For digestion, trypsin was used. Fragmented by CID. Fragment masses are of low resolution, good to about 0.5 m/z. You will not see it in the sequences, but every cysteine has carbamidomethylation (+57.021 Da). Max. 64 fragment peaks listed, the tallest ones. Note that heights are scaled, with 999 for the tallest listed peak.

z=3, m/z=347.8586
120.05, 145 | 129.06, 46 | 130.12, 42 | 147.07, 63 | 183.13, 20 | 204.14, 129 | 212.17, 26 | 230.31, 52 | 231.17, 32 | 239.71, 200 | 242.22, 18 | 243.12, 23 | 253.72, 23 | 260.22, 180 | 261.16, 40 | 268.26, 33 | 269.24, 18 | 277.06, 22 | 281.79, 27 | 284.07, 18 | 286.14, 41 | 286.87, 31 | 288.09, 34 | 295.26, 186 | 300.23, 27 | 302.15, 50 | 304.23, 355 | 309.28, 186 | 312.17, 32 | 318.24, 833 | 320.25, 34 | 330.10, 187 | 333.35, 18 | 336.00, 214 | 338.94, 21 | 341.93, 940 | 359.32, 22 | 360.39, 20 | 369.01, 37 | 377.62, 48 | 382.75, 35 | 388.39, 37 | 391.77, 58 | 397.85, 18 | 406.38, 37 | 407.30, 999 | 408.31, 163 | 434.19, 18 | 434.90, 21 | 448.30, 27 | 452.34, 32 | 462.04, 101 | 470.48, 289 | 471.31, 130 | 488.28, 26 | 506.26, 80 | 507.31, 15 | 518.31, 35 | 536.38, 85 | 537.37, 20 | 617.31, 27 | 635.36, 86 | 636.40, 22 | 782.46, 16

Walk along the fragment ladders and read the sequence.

The uncharged mass of the precursor at m/z 347.8586 (3+) is 1040.554 Da.

The y series goes from the C-terminus, and its starting value is water plus a proton (19.018):
y1 147.07: +128.05 = K/Q
y2 260.22: +113.15 = L/I
y3 407.30: +147.08 = F
y4 536.38: +129.08 = E
The last y ion falls 505.18 short of MH+, which corresponds to an open gap

b series read N-terminus first; origin at a proton (1.007):
b2 230.31: +229.30 = a gap, perhaps D + N, or K/Q + T
b3 359.32: +129.01 = E
b4 506.26: +146.94 = F
b5 635.36: +129.10 = E
b6 782.46: +147.10 = F
MH+ - H2O - last b ion: 241.09 = a gap, perhaps K/Q + L/I

From these steps alone: {229.30}EFEFL(K/Q). Any L could be I.

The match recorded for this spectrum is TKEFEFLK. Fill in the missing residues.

229.30: TK, 229.143 by calculation
The peptide's calculated mass is 1040.554 Da.

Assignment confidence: 0.99
Annotated peaks: {"407.30": "y3", "341.93": "precursor-H2O^3", "318.24": "b5^2", "309.28": "b5-H2O^2", "260.22": "y2", "408.31": "y3+i", "120.05": "imm. F", "204.14": "y3^2", "635.36": "b5", "536.38": "y4", "506.26": "b4", "147.07": "y1", "391.77": "b6^2", "230.31": "b2", "518.31": "y4-H2O", "448.30": "b7^2", "617.31": "b5-H2O", "212.17": "b2-H2O", "488.28": "b4-H2O", "253.72": "b4^2", "359.32": "b3", "636.40": "b5+i", "537.37": "y4+i", "782.46": "b6", "507.31": "b4+i"}